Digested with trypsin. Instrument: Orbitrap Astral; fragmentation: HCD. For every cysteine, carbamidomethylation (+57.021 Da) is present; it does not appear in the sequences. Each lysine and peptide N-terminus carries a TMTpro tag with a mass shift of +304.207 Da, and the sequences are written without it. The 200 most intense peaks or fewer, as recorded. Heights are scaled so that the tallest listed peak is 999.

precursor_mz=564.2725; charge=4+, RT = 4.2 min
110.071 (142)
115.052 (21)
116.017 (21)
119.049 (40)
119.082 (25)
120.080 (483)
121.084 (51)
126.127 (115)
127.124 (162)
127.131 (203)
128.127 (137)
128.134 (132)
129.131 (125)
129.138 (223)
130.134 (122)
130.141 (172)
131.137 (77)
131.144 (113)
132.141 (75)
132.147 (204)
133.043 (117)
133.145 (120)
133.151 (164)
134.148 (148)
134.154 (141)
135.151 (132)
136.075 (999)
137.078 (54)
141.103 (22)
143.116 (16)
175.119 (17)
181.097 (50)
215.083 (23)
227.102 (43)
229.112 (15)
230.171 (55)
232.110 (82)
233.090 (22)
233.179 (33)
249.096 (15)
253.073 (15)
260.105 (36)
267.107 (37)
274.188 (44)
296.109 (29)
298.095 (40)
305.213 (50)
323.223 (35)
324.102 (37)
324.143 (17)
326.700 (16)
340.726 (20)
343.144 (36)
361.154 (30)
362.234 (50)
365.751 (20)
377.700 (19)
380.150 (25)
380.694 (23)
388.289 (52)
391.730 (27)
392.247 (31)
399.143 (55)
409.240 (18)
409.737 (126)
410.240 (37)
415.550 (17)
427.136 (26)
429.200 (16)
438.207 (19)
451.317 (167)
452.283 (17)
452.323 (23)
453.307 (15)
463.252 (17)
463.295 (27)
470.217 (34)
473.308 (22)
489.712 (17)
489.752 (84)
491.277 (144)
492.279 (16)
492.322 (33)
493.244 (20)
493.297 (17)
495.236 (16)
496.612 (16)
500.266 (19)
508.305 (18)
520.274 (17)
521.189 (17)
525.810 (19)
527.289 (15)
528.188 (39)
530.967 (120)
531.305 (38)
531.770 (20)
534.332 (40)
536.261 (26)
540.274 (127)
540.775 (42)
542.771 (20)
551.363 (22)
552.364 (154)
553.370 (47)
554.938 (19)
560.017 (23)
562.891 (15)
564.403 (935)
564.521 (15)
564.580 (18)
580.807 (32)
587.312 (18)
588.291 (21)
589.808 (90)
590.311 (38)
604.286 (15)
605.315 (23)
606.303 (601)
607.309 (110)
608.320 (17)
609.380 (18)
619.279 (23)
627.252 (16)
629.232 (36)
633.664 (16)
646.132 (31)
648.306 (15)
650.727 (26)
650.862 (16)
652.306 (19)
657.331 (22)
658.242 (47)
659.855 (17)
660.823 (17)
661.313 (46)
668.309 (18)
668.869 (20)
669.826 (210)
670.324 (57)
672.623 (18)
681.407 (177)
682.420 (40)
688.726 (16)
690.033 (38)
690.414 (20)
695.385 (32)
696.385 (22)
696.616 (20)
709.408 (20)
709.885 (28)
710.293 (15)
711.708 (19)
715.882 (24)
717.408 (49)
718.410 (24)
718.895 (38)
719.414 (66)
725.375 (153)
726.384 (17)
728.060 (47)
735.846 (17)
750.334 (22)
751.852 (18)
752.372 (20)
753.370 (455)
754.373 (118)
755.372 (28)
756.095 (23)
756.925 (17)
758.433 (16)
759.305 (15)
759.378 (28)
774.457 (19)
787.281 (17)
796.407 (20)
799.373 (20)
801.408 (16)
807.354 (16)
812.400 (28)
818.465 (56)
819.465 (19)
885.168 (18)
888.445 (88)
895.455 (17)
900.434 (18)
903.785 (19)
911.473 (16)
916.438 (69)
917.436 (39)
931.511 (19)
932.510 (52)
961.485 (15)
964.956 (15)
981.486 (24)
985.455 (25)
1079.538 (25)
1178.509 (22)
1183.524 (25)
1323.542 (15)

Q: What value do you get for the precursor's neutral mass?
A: Result 2253.061 Da; calc: (m/z − 1.00728) × 4.

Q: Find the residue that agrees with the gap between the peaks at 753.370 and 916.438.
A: With a residue mass of 163.063, tyrosine (Y) matches the gap of 163.068.

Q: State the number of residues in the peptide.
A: Length: 13 residues.

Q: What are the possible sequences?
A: GEDFYCVTCHETK
Posterior probability: 99%

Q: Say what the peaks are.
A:
  110.071 immonium H
  120.080 immonium F
  121.084 immonium F 13C
  126.127 reporter ion
  127.124 reporter ion
  127.131 reporter ion
  128.127 reporter ion
  128.134 reporter ion
  129.131 reporter ion
  129.138 reporter ion
  130.134 reporter ion
  130.141 reporter ion
  131.137 reporter ion
  131.144 reporter ion
  132.141 reporter ion
  132.147 reporter ion
  133.043 immonium C(cam)
  133.145 reporter ion
  133.151 reporter ion
  134.148 reporter ion
  134.154 reporter ion
  135.151 reporter ion
  136.075 immonium Y
  137.078 immonium Y 13C
  232.110 int(CV-CO)
  249.096 int(HE-H2O)
  260.105 int(CV)
  267.107 int(HE)
  298.095 int(CH)
  305.213 intact tag
  324.102 int(YC)
  343.144 int(CVT-H2O)
  361.154 int(CVT)
  362.234 b1
  399.143 int(TCH)
  409.737 y4++
  410.240 y4++ 13C
  427.136 int(CHE)
  451.317 y1
  452.323 y1 13C
  489.752 y5++
  491.277 b2
  492.279 b2 13C
  528.188 int(TCHE)
  540.274 y6++
  540.775 y6++ 13C
  552.364 y2
  553.370 y2 13C
  560.017 precursor-NH3++++
  580.807 y7-H2O++
  588.291 b3-H2O
  589.808 y7++
  590.311 y7++ 13C
  606.303 b3
  607.309 b3 13C
  660.823 y8-H2O++
  661.313 y8-NH3++
  669.826 y8++
  670.324 y8++ 13C
  681.407 y3
  725.375 a4
  726.384 a4 13C
  753.370 b4
  754.373 b4 13C
  755.372 b4 13C2
  818.465 y4
  819.465 y4 13C
  916.438 b5
  917.436 b5 13C
  1079.538 y6

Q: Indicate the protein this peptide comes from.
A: Four and a half LIM domains protein 1 (FHL1, Q13642), residues 145 to 157.

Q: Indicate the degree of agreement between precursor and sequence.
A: From the calculated m/z, 564.2746, an error of -3.7 ppm follows.

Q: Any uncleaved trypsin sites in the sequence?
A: It has none.

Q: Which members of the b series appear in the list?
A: b1, b2, b3, b4 and b5.